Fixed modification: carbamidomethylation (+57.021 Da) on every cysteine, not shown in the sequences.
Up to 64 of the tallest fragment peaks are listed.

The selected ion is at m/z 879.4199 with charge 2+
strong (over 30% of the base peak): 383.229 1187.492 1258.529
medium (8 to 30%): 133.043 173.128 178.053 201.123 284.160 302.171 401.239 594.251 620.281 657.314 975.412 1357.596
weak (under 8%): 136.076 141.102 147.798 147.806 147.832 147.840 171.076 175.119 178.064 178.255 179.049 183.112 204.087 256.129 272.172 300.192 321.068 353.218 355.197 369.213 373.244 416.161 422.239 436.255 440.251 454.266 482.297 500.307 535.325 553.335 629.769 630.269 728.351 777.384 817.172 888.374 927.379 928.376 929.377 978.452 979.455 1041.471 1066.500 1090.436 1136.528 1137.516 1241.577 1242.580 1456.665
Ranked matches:
1) SITVVAPDSCAPCQPR (0.99)
Modified residues: only the fixed ones
Elemental formula: C72H120N22O25S2
Calculated monoisotopic mass: 1756.8236 Da
Precursor mass error: +0.9 ppm
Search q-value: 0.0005
From protein: Keratin, type II cuticular Hb5 (KRT85, P78386)
Residues: 477-492
Organism: Homo sapiens
Specificity: one end was not made by the enzyme
Order not shown by the fragments: S1-I2, P12-Q14
Fragment matches: y10 1187.492; y11 1258.529; b4-H2O 383.229; y12 1357.596; b3-H2O 284.160; b3 302.171; b2 201.123; y8 975.412; b4 401.239; y5 657.314; a2 173.128; y10++ 594.251; immonium C(cam) 133.043; y1 175.119; y2 272.172; b5-H2O 482.297; b5 500.307; y6 728.351; y9 1090.436; int. TVV 300.192; b6-H2O 553.335; y11++ iso1 630.269; y11++ 629.769; b2-H2O 183.112; y13 1456.665; a4 373.244; int. SCAP 416.161; y7 888.374

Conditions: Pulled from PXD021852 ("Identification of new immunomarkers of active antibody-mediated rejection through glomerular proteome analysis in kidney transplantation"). This one is from Homo sapiens. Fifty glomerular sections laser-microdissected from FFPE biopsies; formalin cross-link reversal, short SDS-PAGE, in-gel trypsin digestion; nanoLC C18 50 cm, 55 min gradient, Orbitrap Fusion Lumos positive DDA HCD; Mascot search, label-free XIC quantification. Recorded for this sample: material: laser-microdissected glomeruli from FFPE kidney allograft biopsy. The digestion used trypsin. Measured on Orbitrap Fusion Lumos.